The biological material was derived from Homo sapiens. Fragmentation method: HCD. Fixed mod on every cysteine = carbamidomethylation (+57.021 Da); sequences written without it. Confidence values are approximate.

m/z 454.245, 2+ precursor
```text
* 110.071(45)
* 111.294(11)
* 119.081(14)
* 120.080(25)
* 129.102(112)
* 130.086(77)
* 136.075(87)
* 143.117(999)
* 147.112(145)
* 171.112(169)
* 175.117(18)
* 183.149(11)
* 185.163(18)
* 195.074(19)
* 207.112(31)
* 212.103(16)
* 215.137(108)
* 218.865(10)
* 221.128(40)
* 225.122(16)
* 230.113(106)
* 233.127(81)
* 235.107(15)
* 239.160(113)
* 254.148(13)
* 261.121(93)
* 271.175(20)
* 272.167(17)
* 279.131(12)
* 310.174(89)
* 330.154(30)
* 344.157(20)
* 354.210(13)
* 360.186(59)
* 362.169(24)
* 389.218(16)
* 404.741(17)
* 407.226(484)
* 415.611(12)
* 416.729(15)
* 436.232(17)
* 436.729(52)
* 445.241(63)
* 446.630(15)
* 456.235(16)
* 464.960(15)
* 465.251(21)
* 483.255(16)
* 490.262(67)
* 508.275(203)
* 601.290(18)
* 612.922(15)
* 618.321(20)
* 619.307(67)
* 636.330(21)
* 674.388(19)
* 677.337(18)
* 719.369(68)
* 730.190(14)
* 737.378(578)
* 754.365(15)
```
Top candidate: GITQTPYK
Estimated confidence: secure, 99%
Alternatives: none found
Cleavages seen: 6 of 7 | Order not fixed by the main ion series: G1-I2
Assigned peaks: y1-H2O 129.102 | y1-NH3 130.086 | immonium Y 136.075 | a2 143.117 | y1 147.112 | b2 171.112 | int. TQ-H2O 212.103 | int. IT 215.137 | int. TQ 230.113 | int. PY-CO 233.127 | b3-H2O 254.148 | int. PY 261.121 | y2 310.174 | int. TPY-H2O 344.157 | y6-H2O++ 360.186 | int. TPY 362.169 | y3-H2O 389.218 | y3 407.226 | y7-H2O++ 416.729 | p-H2O++ 445.241 | b5-H2O 483.255 | y4-H2O 490.262 | y4 508.275 | y5-H2O 618.321 | y5-NH3 619.307 | y5 636.330 | y6-H2O 719.369 | y6 737.378